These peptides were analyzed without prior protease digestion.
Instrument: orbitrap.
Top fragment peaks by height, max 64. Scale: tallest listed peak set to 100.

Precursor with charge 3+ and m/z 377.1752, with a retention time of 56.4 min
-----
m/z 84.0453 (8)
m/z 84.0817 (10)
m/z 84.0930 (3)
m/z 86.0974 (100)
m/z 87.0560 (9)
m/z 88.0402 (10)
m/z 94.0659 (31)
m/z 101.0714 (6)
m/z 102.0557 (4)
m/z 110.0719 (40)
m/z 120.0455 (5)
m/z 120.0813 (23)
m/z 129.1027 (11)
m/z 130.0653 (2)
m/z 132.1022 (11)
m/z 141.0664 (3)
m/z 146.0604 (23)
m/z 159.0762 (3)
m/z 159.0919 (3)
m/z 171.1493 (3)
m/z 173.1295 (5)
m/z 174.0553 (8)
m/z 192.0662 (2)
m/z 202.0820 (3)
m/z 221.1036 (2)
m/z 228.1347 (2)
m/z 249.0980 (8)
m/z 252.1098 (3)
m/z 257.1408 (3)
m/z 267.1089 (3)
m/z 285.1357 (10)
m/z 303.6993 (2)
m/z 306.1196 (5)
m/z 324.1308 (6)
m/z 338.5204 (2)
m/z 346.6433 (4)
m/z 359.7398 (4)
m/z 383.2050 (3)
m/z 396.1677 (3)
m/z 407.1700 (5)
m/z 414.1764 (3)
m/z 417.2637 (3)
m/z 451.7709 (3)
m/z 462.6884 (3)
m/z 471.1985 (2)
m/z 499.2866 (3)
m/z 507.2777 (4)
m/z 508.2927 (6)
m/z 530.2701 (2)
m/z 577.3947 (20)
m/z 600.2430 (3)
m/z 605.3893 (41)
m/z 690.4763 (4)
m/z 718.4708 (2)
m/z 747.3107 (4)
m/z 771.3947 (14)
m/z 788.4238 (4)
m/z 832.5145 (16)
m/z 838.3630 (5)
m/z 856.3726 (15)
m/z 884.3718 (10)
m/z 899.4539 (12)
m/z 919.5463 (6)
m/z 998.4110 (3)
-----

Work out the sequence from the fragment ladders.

The precursor, m/z 377.1752 with charge state 3+, has neutral mass 1128.504 Da.

The y series is read from the C-terminus and starts from water plus a proton (19.018):
y1 132.1022: +113.0844 = L/I
y3 383.2050: +251.1028 = a gap consistent with H + N
y4 530.2701: +147.0651 = F
Beyond the last y ion, up to the whole peptide (MH+): 599.24 = a gap that this step does not resolve

The b series goes from the N-terminus, and its starting value is a proton (1.007):
b(n) 324.1308: +323.1235 = a gap consistent with H + W
b(n) 471.1985: +147.0677 = F
b(n) 600.2430: +129.0445 = E
b(n) 747.3107: +147.0677 = F
b(n) 884.3718: +137.0611 = H
b(n) 998.4110: +114.0392 = N
From the final b ion to the whole peptide (MH+ minus water): 113.09 = L/I

That gives [gap 323.1235]FEFHNL; these steps do not settle the rest. L stands for leucine or isoleucine, which have the same mass.

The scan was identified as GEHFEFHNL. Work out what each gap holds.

323.1235: GEH, 323.123 by calculation
Whole peptide: calculated 1128.499 Da, measured 1128.504.

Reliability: 99%
Fragment assignments:
- immonium L/I, 86.0974
- immonium H, 110.0719
- immonium F, 120.0813
- a7, 856.3726
- y1, 132.1022
- b7, 884.3718
- immonium N, 87.0560
- immonium E-H2O, 84.0453
- b3, 324.1308
- b3-H2O, 306.1196
- b6, 747.3107
- immonium E, 102.0557
- b5, 600.2430
- EHF-H2O internal, 396.1677
- y3, 383.2050
- a2, 159.0762
- b8, 998.4110
- EHF internal, 414.1764
- y2-H2O, 228.1347
- y4, 530.2701
- b4, 471.1985